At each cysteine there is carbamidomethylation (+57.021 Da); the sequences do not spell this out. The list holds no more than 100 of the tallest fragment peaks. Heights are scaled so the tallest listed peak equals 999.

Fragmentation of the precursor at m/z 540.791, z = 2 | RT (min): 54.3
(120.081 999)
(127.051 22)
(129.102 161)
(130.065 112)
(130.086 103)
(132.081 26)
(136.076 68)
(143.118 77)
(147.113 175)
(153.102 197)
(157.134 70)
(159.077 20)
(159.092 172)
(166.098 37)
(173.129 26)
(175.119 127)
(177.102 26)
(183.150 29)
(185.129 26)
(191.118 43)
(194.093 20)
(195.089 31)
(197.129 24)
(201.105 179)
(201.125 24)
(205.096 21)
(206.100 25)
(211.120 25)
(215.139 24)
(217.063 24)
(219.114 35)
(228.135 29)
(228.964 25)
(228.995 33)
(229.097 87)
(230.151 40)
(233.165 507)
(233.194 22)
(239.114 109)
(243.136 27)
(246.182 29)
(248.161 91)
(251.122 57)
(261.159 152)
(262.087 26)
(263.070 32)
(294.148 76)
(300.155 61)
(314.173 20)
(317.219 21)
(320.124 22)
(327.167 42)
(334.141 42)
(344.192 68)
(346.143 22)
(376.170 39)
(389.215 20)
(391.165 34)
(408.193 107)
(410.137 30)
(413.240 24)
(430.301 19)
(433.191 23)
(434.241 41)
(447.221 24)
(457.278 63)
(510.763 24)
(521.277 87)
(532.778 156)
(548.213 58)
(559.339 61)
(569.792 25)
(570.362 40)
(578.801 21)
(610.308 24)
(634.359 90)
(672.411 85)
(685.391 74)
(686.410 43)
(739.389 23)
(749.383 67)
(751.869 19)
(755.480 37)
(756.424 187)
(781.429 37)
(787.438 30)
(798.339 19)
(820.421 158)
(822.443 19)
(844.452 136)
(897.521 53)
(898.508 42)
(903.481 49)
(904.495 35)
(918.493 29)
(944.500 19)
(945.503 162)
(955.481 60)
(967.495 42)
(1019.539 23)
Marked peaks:
| m/z | ion |
|---|---|
| 120.081 | imm(F) |
| 129.102 | y1-H2O+ |
| 130.086 | y1-NH3+ |
| 147.113 | y1+ |
| 230.151 | y2-CH4SO+ |
| 233.165 | a2+ |
| 261.159 | b2+ |
| 294.148 | y2+ |
| 300.155 | internal ADI |
| 334.141 | internal FAD |
| 344.192 | y3-CH4SO+ |
| 391.165 | y3-NH3+ |
| 408.193 | y3+ |
| 413.240 | internal ADIL |
| 447.221 | b4+ |
| 457.278 | y4-CH4SO+ |
| 521.277 | y4+ |
| 570.362 | y5-CH4SO+ |
| 634.359 | y5+ |
| 685.391 | y6-CH4SO+ |
| 749.383 | y6+ |
| 756.424 | y7-CH4SO+ |
| 787.438 | b7+ |
| 820.421 | y7+ |
| 967.495 | y8+ |
Shortlist:
* LFADILNM(ox)K (almost certain, 99%)
PTMs: oxidation on M8
Calculated monoisotopic mass: 1079.5685 Da

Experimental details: Experimental condition: organism: Metallosphaera javensis; material: whole cells; treatment: none (host monoculture). Protease used: trypsin. Note that the data were acquired on Orbitrap Exploris 480 with HCD fragmentation.